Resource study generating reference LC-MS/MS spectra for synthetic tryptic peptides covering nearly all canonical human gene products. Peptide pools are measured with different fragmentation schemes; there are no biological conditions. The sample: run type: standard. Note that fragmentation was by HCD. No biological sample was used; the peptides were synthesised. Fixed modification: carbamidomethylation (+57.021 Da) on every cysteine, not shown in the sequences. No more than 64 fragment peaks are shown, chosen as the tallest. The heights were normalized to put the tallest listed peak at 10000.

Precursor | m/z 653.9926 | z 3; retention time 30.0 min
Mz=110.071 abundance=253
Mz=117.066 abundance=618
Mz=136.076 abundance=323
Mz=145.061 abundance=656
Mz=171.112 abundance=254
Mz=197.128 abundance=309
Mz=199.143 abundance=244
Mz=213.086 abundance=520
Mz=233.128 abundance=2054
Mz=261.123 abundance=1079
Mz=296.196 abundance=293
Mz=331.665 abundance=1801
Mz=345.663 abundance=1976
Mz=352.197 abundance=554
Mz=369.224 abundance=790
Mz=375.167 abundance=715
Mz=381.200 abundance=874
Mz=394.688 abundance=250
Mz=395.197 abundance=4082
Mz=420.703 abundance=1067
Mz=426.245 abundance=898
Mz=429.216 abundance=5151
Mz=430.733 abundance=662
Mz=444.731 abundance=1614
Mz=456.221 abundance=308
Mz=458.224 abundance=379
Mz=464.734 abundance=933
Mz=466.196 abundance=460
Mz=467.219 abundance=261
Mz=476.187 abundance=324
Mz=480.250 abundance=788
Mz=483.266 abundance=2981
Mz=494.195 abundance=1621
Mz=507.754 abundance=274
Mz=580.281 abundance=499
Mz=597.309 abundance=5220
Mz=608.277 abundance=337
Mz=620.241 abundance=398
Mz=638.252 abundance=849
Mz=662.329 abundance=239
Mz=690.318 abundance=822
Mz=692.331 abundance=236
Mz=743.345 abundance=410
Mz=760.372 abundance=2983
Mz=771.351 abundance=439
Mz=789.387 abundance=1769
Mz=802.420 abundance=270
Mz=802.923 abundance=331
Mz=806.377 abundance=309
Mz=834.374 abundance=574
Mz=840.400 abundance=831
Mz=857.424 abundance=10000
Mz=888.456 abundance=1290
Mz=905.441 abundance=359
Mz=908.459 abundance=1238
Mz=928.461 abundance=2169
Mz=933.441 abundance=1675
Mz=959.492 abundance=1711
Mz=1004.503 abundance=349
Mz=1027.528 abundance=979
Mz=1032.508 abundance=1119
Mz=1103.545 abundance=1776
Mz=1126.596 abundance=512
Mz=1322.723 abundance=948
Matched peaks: 110.071 -> immonium H | 117.066 -> a2 | 136.076 -> immonium Y | 145.061 -> b2 | 171.112 -> int(VA) | 197.128 -> int(PV) | 199.143 -> int(VV) | 213.086 -> int(PD) | 233.128 -> int(PY-28) | 261.123 -> int(PY) | 296.196 -> int(PVV) | 352.197 -> y3-17 | 369.224 -> y3 | 375.167 -> int(PYN) | 420.703 -> y8-17(2+) | 426.245 -> y4 | 429.216 -> y8(2+) | 456.221 -> y9-17(2+) | 464.734 -> y9(2+) | 467.219 -> b10(2+) | 483.266 -> y5 | 494.195 -> int(PDGSH) | 507.754 -> b11-18(2+) | 580.281 -> y6-17 | 597.309 -> y6 | 620.241 -> b7-18 | 638.252 -> b7 | 743.345 -> y7-17 | 760.372 -> y7 | 802.420 -> y16(2+) | 802.923 -> y16(2+) M+1 | 806.377 -> a9 | 834.374 -> b9 | 840.400 -> y8-17 | 857.424 -> y8 | 905.441 -> a10 | 908.459 -> y18(2+) | 928.461 -> y9 | 933.441 -> b10 | 1027.528 -> y10 | 1032.508 -> b11 | 1103.545 -> b12 | 1126.596 -> y11 | 1322.723 -> y13
First choice: GSPDGSHPVVVAPYNGGPPR (prob. 99%)
Modifications: none | Chemical formula: C86H130N26O27 | Monoisotopic mass: 1958.9599 Da | Bond coverage: 12 of 19 | Neutral mass: 1958.956 Da